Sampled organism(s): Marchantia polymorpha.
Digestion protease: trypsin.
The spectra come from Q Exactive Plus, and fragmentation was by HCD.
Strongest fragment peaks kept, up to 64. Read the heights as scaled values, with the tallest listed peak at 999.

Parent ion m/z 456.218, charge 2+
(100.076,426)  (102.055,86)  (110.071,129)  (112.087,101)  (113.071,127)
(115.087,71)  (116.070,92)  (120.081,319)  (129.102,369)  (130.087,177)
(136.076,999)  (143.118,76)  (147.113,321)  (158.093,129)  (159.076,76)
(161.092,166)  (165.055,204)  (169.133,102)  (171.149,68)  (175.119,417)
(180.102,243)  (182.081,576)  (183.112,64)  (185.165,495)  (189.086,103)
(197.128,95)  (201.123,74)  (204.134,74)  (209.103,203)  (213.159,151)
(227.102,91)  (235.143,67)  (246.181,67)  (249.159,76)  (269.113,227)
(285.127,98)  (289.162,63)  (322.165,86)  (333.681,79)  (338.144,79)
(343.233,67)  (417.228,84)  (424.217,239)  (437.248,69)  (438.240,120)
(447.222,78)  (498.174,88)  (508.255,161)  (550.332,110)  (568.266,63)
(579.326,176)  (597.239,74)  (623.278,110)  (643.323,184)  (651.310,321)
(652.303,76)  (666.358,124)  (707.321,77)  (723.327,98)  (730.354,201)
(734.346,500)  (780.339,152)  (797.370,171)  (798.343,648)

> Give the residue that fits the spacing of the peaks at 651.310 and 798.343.
Delta = 147.033; match: methionine (M) with oxidation (residue mass 147.035).

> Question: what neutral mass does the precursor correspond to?
First m/z − 1.00728, then × 2: 910.421 Da.

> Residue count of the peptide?
A total of 7 residues.

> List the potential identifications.
* IM[Oxidation]RPESY	secure, 98%

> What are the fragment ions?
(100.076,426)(?)  (102.055,86)(imm E)  (110.071,129)(?)  (112.087,101)(imm R-NH3)  (113.071,127)(?)
(115.087,71)(?)  (116.070,92)(?)  (120.081,319)(?)  (129.102,369)(?)  (130.087,177)(?)
(136.076,999)(imm Y)  (143.118,76)(?)  (147.113,321)(?)  (158.093,129)(?)  (159.076,76)(?)
(161.092,166)(?)  (165.055,204)(?)  (169.133,102)(?)  (171.149,68)(?)  (175.119,417)(?)
(180.102,243)(?)  (182.081,576)(y1)  (183.112,64)(?)  (185.165,495)(?)  (189.086,103)(?)
(197.128,95)(b2-CH4SO)  (201.123,74)(?)  (204.134,74)(?)  (209.103,203)(?)  (213.159,151)(?)
(227.102,91)(?)  (235.143,67)(?)  (246.181,67)(?)  (249.159,76)(?)  (269.113,227)(y2)
(285.127,98)(?)  (289.162,63)(?)  (322.165,86)(b5++)  (333.681,79)(?)  (338.144,79)(?)
(343.233,67)(?)  (417.228,84)(b3)  (424.217,239)(precursor-CH4SO++)  (437.248,69)(?)  (438.240,120)(?)
(447.222,78)(?)  (498.174,88)(?)  (508.255,161)(?)  (550.332,110)(?)  (568.266,63)(?)
(579.326,176)(b5-CH4SO)  (597.239,74)(?)  (623.278,110)(?)  (643.323,184)(b5)  (651.310,321)(y5)
(652.303,76)(?)  (666.358,124)(b6-CH4SO)  (707.321,77)(?)  (723.327,98)(?)  (730.354,201)(b6)
(734.346,500)(y6-CH4SO)  (780.339,152)(y6-H2O)  (797.370,171)(?)  (798.343,648)(y6)